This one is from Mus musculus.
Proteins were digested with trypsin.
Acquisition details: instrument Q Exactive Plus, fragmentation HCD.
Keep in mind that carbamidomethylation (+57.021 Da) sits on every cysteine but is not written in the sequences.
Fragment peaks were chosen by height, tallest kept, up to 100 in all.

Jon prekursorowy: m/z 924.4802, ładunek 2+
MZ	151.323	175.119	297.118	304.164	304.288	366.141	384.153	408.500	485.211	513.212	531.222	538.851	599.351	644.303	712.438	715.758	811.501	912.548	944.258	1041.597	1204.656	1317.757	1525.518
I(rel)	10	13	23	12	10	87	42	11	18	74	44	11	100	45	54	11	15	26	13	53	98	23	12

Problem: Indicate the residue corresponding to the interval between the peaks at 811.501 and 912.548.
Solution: The match is threonine (T): gap 101.047, residue mass 101.048.

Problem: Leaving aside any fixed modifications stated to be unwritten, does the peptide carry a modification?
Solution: Yes, record cyclisation to pyroglutamate on the N-terminus.

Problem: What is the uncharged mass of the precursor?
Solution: First m/z − 1.00728, then × 2: 1846.946 Da.

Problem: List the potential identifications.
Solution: [Gln->pyro-Glu]-QNASFLYETVLPVVER (almost certain, 99%)

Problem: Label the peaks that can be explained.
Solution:
y5: 599.35
y10: 1204.66
b4-H2O: 366.14
b5-H2O: 513.21
y6: 712.44
y9: 1041.60
b6: 644.30
b5: 531.22
b4: 384.15
y8: 912.55
y11: 1317.76
b3: 297.12
y7: 811.50
y1: 175.12
y2: 304.16

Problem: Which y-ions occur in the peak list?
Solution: y1, y2, y5, y6, y7, y8, y9, y10 and y11.

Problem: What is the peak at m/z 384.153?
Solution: Peak m/z 384.153 -> b4: the first 4 residues (QNAS), charge 1+.

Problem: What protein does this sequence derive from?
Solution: Exocyst complex component 8 (Exoc8, Q6PGF7), residues 667 to 682.